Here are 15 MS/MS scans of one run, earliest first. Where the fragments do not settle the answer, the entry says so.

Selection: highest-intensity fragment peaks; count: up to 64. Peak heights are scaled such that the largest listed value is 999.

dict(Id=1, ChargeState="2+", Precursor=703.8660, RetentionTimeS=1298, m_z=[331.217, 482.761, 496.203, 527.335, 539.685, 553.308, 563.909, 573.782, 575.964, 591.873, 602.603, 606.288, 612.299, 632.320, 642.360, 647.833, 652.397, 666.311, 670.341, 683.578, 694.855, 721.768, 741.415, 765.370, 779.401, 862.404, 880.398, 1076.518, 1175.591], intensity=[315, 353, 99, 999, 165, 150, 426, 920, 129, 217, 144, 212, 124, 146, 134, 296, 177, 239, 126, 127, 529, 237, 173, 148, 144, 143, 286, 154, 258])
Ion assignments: 527.34 = y5; 666.31 = y6 +D(al); 779.40 = y7 +L; 482.76 = y9^2+ +GK; 741.42 = b7; 880.40 = b8 +D(al); 1076.52 = b10 +PV; 1175.59 = b11 +V; 694.86 = precursor-H2O^2+
Best hit: LAEEGKLDPVVGR plus an aluminium ion in place of three protons (+23.958 Da), site not determined (0.90)

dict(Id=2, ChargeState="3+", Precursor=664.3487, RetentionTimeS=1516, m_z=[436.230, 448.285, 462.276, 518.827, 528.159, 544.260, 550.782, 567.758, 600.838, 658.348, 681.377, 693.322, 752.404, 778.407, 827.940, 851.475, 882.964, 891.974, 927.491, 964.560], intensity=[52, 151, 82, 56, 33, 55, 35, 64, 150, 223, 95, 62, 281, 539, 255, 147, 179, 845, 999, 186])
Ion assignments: 600.84 = y9^2+; 778.41 = y12^2+ +PEE; 827.94 = y13^2+ +V; 891.97 = y14^2+ +Q; 927.49 = y15^2+ +A; 436.23 = b4; 882.96 = y14-H2O^2+; 658.35 = precursor-H2O^3+
Best hit: HAQVPEEARELEK(cam)ELR (0.15) / HAQVPEEARE(cam)LEKELR (0.05) / HAQVPEEARELE(cam)KELR (0.05) / HAQVPEEARELEKE(cam)LR (0.05)
Same sequence; the site is what is uncertain.

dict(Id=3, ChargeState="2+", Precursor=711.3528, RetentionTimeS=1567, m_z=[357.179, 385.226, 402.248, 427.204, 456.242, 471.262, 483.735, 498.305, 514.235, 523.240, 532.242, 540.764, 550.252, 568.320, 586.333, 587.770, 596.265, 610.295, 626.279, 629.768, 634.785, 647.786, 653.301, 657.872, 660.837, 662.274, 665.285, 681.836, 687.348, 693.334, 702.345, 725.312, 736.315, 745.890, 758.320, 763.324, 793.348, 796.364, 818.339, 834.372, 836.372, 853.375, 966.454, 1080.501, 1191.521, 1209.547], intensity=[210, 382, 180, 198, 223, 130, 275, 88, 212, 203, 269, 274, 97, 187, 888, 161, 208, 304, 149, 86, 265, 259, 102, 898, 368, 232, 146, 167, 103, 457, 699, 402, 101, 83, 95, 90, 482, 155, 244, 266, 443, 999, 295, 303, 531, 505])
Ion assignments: 402.25 = y3 +NIR; 586.33 = y5 +PS; 725.31 = y6 +D(al); 796.36 = y7 +A; 853.38 = y8 +G; 966.45 = y9 +L; 483.74 = y9^2+; 1080.50 = y10 +N; 540.76 = y10^2+; 1209.55 = y11 +E; 456.24 = b4; 836.37 = b8; 385.23 = y3-NH3; 471.26 = y4-H2O; 568.32 = y5-H2O; 532.24 = y10-NH3^2+; 1191.52 = y11-H2O; 596.27 = y11-H2O^2+; 653.30 = y12-NH3^2+; 702.35 = precursor-H2O^2+; 357.18 = int. LEN
Best hit: VLENLGADPSNIR and an aluminium ion in place of three protons (+23.958 Da), position not fixed by the fragments (0.90)

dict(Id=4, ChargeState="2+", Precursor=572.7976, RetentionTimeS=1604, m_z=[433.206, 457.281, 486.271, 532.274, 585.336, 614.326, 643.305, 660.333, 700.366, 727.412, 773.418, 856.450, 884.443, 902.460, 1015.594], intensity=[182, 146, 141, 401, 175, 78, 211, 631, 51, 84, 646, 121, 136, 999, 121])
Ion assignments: 433.21 = y3 +T(fo)ER; 532.27 = y4 +V; 660.33 = y5 +Q; 773.42 = y6 +L; 902.46 = y7 +E; 643.31 = y5-NH3; 884.44 = y7-H2O
Best hit: EIELQVT(fo)ER (0.85)
Precursor error: +3.0 ppm; Order not shown by the fragments: E1-I2, T7-R9

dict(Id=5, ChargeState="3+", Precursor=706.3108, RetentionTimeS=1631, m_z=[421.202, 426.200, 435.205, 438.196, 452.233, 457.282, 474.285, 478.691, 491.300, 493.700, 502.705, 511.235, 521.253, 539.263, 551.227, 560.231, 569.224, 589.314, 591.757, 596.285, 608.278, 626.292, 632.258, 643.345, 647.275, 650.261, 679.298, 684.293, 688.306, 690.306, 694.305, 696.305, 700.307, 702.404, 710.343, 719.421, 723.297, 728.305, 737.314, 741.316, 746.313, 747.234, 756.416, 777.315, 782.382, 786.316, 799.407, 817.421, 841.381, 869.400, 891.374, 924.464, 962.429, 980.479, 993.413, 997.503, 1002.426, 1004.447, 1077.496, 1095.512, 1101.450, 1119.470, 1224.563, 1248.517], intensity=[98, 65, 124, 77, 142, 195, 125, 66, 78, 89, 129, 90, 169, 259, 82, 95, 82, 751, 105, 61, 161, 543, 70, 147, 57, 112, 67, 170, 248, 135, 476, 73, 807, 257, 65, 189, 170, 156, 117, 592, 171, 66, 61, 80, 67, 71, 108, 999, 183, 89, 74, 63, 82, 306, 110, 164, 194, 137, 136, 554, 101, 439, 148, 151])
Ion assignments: 452.23 = y3 +YNR; 539.26 = y4 +S; 626.29 = y5 +S; 741.32 = y6 +D; 869.40 = y7 +K; 435.21 = y7^2+; 569.22 = y9^2+ +D(al)E; 474.29 = b4; 589.31 = b5 +D; 702.40 = b6 +L; 817.42 = b7 +D; 980.48 = b8 +Y; 1119.47 = b9 +D(al); 560.23 = b9^2+; 1248.52 = b10 +E; 746.31 = b12^2+ +KD; 521.25 = y4-H2O; 608.28 = y5-H2O; 723.30 = y6-H2O; 426.20 = y7-H2O^2+; 799.41 = b7-H2O; 1101.45 = b9-H2O; 551.23 = b9-H2O^2+; 737.31 = b12-H2O^2+; 700.31 = precursor-H2O^3+
Best hit: RIGFDLDYDEKDSSYNR with an aluminium ion in place of three protons (+23.958 Da); the site is not settled (0.90)

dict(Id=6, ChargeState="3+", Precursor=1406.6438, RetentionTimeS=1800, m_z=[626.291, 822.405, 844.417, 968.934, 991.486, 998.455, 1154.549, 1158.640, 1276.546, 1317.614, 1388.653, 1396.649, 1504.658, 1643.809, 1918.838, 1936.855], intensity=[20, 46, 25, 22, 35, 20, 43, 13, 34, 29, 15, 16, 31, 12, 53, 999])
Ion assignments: 1317.61 = y12; 1936.86 = y35^2+
Best hit: GVSTPSC(cam)VSVNYDDFVNDVEAGDM(ox)LLVDGGMMSFMVKSK selected as M+1 (0.40) / GVSTPSC(cam)VSVNYDDFVNDVEAGDMLLVDGGM(ox)MSFMVKSK selected as M+1 (0.05) / GVSTPSC(cam)VSVNYDDFVNDVEAGDMLLVDGGMM(ox)SFMVKSK selected as M+1 (0.05) / GVSTPSC(cam)VSVNYDDFVNDVEAGDMLLVDGGMMSFM(ox)VKSK selected as M+1 (0.05)
Same sequence; the site is what is uncertain.

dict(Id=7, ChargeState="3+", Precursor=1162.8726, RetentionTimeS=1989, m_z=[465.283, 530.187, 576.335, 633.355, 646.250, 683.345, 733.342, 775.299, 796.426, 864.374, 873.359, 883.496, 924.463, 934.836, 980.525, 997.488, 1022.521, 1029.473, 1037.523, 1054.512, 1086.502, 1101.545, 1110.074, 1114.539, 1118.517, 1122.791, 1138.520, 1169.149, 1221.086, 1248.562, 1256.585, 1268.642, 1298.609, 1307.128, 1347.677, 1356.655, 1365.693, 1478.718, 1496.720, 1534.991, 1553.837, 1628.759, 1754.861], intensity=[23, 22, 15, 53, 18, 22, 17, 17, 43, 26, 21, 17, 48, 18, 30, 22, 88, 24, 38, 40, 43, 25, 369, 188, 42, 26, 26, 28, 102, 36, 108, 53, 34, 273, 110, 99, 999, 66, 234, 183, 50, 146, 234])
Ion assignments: 576.34 = y5; 633.36 = y6 +G; 796.43 = y7 +Y; 1054.51 = y9 +EE; 1268.64 = y11 +TL; 1365.69 = y12 +P; 683.35 = y12^2+; 1496.72 = y13 +M; 1029.47 = y18^2+; 1086.50 = y20^2+ +GG; 1478.72 = y28^2+; 1628.76 = y31^2+ +GEN; 1347.68 = y12-H2O; 1248.56 = y24-NH3^2+; 1298.61 = y25-H2O^2+; 733.34 = int. PTLEEY
Best hit: MVGENNEVTANVGGGSSSNK(cm)MPTLEEYGTNLTK (0.35)

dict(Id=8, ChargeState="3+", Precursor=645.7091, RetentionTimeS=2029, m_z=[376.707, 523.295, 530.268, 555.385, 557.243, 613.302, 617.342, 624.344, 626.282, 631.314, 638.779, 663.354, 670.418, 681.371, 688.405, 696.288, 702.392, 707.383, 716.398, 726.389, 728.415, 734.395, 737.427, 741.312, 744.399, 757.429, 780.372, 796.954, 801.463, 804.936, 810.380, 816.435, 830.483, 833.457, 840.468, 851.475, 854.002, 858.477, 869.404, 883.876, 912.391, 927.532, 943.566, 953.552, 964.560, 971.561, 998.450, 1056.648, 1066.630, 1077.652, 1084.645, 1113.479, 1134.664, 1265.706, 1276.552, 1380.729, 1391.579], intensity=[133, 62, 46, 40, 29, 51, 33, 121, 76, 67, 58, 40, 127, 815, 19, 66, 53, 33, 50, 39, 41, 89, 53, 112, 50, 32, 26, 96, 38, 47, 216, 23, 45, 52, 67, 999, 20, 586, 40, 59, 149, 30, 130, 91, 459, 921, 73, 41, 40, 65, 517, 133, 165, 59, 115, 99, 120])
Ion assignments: 523.30 = y3 +K(cam)YR; 624.34 = y4 +T; 681.37 = y5 +G; 376.71 = y6^2+ +A; 851.48 = y7 +V; 964.56 = y8 +L; 1077.65 = y9 +L; 1134.66 = y10 +G; 1265.71 = y11 +M; 1380.73 = y12 +D; 555.39 = b5; 670.42 = b6 +D; 801.46 = b7 +M; 858.48 = b8 +G; 971.56 = b9 +L; 1084.65 = b10 +L; 663.35 = y5-H2O; 734.40 = y6-H2O; 833.46 = y7-H2O; 840.47 = b8-H2O; 953.55 = b9-H2O; 1066.63 = b10-H2O; 830.48 = a8; 943.57 = a9; 1056.65 = a10
Best hit: KVITLDMGLLVAGTK(cam)YR (0.70)

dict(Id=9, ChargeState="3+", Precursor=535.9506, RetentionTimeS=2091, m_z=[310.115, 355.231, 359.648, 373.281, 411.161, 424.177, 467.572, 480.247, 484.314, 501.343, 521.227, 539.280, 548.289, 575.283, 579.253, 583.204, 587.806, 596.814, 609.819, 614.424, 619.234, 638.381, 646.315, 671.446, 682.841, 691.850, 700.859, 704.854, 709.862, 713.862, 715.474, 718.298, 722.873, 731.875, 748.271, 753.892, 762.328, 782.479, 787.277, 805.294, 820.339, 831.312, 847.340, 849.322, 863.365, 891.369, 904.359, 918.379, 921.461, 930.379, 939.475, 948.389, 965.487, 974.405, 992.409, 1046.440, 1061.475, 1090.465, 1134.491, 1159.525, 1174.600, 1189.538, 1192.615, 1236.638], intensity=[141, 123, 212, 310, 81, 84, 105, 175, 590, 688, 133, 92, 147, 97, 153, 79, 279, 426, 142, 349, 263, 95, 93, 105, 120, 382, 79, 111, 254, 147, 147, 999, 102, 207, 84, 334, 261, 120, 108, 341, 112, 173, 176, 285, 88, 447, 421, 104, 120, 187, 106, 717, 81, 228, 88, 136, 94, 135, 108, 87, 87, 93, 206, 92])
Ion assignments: 373.28 = y3 +ILK; 501.34 = y4 +Q; 614.42 = y5 +I; 715.47 = y6 +T; 753.89 = y13^2+; 762.33 = b7; 891.37 = b8 +E; 992.41 = b9 +T; 484.31 = y4-NH3; 965.49 = y8-H2O; 974.41 = b9-H2O
Best hit: VPEPTVDETIQILK plus an aluminium ion in place of three protons (+23.958 Da), site not determined (0.40)

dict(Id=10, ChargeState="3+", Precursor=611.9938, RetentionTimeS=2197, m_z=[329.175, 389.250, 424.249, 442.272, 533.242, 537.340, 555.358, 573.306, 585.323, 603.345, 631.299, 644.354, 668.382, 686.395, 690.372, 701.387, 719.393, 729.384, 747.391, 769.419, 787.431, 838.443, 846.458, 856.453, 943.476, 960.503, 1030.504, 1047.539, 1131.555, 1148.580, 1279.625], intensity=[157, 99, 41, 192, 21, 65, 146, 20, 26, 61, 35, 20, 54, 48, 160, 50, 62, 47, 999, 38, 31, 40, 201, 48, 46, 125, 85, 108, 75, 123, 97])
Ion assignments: 603.35 = y5; 690.37 = y6 +S; 747.39 = y7 +G; 846.46 = y8 +V; 960.50 = y9 +N; 1047.54 = y10 +S; 1148.58 = y11 +T; 1279.63 = y12 +M; 442.27 = b4; 555.36 = b5 +I; 686.40 = b6 +M; 787.43 = b7 +T; 585.32 = y5-H2O; 729.38 = y7-H2O; 943.48 = y9-NH3; 1030.50 = y10-NH3; 1131.56 = y11-NH3; 537.34 = b5-H2O; 668.38 = b6-H2O; 769.42 = b7-H2O; 856.45 = b8-H2O
Best hit: NTLLIMTSNVGSS(fo)VIEK (0.80) / NTLLIMTSNVGS(fo)SVIEK (0.10)
Same sequence; the site is what is uncertain.

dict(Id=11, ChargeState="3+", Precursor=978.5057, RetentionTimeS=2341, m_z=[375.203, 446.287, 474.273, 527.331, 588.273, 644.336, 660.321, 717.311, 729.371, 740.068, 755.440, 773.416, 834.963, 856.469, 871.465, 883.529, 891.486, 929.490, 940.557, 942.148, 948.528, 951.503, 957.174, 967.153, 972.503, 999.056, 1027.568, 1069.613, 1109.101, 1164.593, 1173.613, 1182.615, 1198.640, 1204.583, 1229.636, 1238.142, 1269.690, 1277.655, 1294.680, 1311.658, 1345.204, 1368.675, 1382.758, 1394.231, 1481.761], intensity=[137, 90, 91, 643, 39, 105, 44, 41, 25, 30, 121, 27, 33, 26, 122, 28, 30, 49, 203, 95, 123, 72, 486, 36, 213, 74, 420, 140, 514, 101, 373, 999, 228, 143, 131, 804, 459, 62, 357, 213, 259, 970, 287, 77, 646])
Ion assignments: 527.33 = y5; 755.44 = y7 +LD; 883.53 = y8 +K; 940.56 = y9 +G; 1069.61 = y10 +E; 1198.64 = y11 +E; 1269.69 = y12 +A; 1382.76 = y13 +L; 834.96 = y15^2+ +TK(cam); 948.53 = y17^2+ +NL; 999.06 = y18^2+ +T; 1027.57 = y19^2+ +G; 1109.10 = y20^2+ +Y; 1173.61 = y21^2+ +E; 1238.14 = y22^2+ +E; 1294.68 = y23^2+ +L; 1345.20 = y24^2+ +T; 929.49 = y25^3+ +P; 588.27 = b5; 717.31 = b6 +E; 1164.59 = y21-H2O^2+; 1229.64 = y22-NH3^2+; 957.17 = precursor-CH4SO^3+; 972.50 = precursor-H2O^3+
Best hit: M(ox)PTLEEYGTNLTK(cam)LAEEGKLDPVVGR (0.70)

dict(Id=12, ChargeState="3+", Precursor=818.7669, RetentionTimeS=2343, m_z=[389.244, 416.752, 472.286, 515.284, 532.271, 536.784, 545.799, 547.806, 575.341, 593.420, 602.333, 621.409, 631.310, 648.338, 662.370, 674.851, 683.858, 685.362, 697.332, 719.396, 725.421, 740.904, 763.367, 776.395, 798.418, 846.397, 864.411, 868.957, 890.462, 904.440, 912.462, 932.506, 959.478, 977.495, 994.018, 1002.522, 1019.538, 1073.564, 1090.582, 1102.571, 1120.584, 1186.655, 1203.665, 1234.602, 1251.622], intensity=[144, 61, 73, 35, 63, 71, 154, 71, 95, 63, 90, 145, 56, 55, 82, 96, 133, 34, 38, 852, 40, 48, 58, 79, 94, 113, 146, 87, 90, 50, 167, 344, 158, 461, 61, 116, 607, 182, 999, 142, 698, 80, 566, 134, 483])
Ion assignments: 389.24 = y3 +IEK; 575.34 = y5 +SV; 662.37 = y6 +S; 719.40 = y7 +G; 932.51 = y9 +NV; 1019.54 = y10 +S; 1120.58 = y11 +T; 1251.62 = y12 +M; 763.37 = b6; 864.41 = b7 +T; 977.50 = b8 +L; 1090.58 = b9 +L; 545.80 = b9^2+; 1203.67 = b10 +I; 602.33 = b10^2+; 1002.52 = y10-NH3; 1102.57 = y11-H2O; 1234.60 = y12-NH3; 631.31 = b5-H2O; 846.40 = b7-H2O; 959.48 = b8-H2O; 1073.56 = b9-NH3; 536.78 = b9-H2O^2+; 515.28 = int. K(cm)NTL
Best hit: TVDFK(cm)NTLLIMTSNVGSSVIEK (0.65)

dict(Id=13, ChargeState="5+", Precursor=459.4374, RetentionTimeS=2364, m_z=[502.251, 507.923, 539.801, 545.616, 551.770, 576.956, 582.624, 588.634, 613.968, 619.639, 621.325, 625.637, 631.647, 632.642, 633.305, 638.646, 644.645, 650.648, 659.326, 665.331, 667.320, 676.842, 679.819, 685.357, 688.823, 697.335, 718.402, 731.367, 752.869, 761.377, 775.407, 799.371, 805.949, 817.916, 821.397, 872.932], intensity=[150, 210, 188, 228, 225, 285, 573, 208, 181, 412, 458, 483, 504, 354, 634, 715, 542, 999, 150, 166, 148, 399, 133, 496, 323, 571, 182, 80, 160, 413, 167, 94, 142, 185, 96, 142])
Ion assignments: 799.37 = y6; 551.77 = y8^2+ +FR; 633.31 = y9^2+ +Y; 697.34 = y10^2+ +Q; 761.38 = y11^2+ +K; 507.92 = y11^3+; 817.92 = y12^2+ +L; 545.62 = y12^3+; 588.63 = y13^3+ +E; 631.65 = y14^3+ +E; 665.33 = y15^3+ +T; 659.33 = b6; 872.93 = b14^2+; 688.82 = y10-NH3^2+; 752.87 = y11-NH3^2+
Best hit: SLVTEELKQYFRPEFLNR + an aluminium ion in place of three protons (+23.958 Da) (site open) (0.90)

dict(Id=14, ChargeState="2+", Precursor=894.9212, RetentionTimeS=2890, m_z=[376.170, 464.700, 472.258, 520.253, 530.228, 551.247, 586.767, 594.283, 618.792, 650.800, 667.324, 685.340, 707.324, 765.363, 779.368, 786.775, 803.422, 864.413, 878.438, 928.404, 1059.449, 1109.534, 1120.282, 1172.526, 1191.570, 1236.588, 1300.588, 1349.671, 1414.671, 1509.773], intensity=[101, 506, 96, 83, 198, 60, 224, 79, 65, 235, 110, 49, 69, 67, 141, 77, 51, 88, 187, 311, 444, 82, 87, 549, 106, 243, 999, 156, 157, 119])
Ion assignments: 376.17 = y3 +LED; 520.25 = b5; 667.32 = b6 +F; 928.40 = b8 +NM(ox); 464.70 = b8^2+; 1059.45 = b9 +M; 530.23 = b9^2+; 1172.53 = b10 +L; 586.77 = b10^2+; 1300.59 = b11 +Q; 650.80 = b11^2+; 707.32 = b12^2+ +I; 1236.59 = b11-CH4SO; 1349.67 = b12-CH4SO
Best hit: AHPDVFNM(ox)MLQILED (0.98)
Precursor error: +3.1 ppm; Peptide ends: one end was not made by the enzyme; Order not shown by the fragments: A1-V5, N7-M8, L13-D15

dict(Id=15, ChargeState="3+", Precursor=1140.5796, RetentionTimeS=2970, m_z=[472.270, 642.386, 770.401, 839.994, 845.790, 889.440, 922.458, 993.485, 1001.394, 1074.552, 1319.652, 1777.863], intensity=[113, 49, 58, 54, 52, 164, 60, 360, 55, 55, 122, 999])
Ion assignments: 472.27 = y8^2+; 1074.55 = y9 +M; 1319.65 = y11 +NM; 1777.86 = y15; 889.44 = y15^2+; 993.49 = y17^2+ +AH
Best hit: PYTVVLFDEIEKAHPDVFNMMLQILEDGR (0.60)

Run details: The analysed material came from Arabidopsis thaliana. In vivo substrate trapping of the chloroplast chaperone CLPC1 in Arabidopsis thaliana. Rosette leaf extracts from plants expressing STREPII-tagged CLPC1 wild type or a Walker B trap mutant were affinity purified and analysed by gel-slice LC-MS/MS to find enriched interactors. Experimental condition: material: rosette leaf, StrepTactin affinity eluate. The protein sample was treated with trypsin for digestion. Data were collected on Q Exactive.